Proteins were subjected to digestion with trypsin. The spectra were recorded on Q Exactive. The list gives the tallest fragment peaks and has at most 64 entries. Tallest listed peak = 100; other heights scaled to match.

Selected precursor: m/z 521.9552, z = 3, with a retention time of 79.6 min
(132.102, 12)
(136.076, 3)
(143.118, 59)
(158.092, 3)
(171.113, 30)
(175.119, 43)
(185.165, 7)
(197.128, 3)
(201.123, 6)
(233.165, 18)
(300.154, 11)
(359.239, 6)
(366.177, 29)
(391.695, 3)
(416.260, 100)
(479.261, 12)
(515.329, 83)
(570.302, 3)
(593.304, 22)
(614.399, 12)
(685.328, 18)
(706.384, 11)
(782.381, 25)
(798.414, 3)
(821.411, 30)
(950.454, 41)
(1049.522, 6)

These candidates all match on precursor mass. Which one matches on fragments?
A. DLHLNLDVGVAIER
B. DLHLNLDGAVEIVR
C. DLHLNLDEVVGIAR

It is C, DLHLNLDEVVGIAR. b and y ions matched to peaks: 6 for A, 6 for B and 12 for C.

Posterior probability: 0.99
Annotated peaks: 175.119 (y1), 359.239 (y3), 416.260 (y4), 515.329 (y5), 614.399 (y6), 366.177 (b3), 479.261 (b4), 593.304 (b5), 706.384 (b6), 821.411 (b7), 950.454 (b8), 1049.522 (b9), 158.092 (y1-NH3), 201.123 (a2), 143.118 (int(GI-CO)), 171.113 (int(GI))